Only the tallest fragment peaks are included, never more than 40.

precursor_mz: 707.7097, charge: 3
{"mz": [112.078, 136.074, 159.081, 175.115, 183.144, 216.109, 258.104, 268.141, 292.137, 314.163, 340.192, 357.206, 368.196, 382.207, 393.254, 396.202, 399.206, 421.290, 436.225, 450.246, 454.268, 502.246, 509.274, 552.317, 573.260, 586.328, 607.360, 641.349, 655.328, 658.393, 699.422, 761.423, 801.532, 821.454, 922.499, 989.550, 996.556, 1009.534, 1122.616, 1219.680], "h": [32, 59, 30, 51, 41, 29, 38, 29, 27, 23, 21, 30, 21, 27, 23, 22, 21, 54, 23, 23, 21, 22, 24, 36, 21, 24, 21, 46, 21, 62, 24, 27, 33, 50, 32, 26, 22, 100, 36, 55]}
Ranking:
1. GGTLGLATGSSPLSTYQELIR (90%)
Molecular formula: C92H153N25O32
Calculated monoisotopic mass: 2120.1113 Da
Bonds covered: 6 of 20
Source protein: Glucosamine-6-phosphate deaminase (nagB, Q8NMD4)
Neutral mass: 2120.107 Da
Peak assignments:
136.074,Y immonium
368.196,b5-H2O
552.317,b7-H2O
658.393,y5
821.454,y6
922.499,y7
1009.534,y8
1122.616,y9
1219.680,y10

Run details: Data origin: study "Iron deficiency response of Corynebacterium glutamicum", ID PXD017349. Organism(s): Corynebacterium glutamicum ATCC 13032. Sample details: strain: ATCC 13032; genotype: wild type; material: cells; medium: glucose minimal medium; time: late exponential phase; treatment: regular iron; dose: 36 µM iron. The digest was prepared with trypsin. MS instrument: TripleTOF 6600.